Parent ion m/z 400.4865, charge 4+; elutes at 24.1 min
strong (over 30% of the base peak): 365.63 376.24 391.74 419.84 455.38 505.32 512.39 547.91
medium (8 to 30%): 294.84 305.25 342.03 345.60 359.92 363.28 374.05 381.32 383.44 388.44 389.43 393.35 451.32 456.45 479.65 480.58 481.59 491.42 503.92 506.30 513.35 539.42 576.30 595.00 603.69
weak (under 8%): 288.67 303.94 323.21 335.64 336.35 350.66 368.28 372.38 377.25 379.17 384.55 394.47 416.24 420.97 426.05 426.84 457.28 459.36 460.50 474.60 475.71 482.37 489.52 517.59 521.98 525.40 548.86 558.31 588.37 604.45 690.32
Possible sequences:
1. (tmtpro)-AEANALHHK(tmtpro), 99%
Modifications: a TMTpro tag on the N-terminus and a TMTpro tag on K9
Monoisotopic mass: 1597.9186 Da
Bond coverage: 7 of 8
Taxon: Homo sapiens
Precursor neutral mass: 1597.917 Da
Stretches of unproven order: L6-H7
Assignments:
294.84  y2^2
345.60  b4^2
365.63  y7^3
376.24  b1
377.25  b1 M+1
381.32  b5^2
419.84  y4^2
451.32  y1
455.38  y5^2
505.32  b2
512.39  y6^2
547.91  y7^2
576.30  b3
588.37  y2
690.32  b4

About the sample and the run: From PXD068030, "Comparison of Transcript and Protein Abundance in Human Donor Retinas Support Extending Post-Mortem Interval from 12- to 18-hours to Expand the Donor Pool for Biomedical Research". Taxon: Homo sapiens. Recorded for this sample: material: retina (macular punch inferior to fovea); mixed in multiplex: post-mortem interval 12 h and 18 h, 7 donors; fraction: high pH fraction 23% acetonitrile. Protease: trypsin. Mass spectrometer Orbitrap Eclipse, fragmentation CID. Fragment m/z values are accurate only to about 0.5.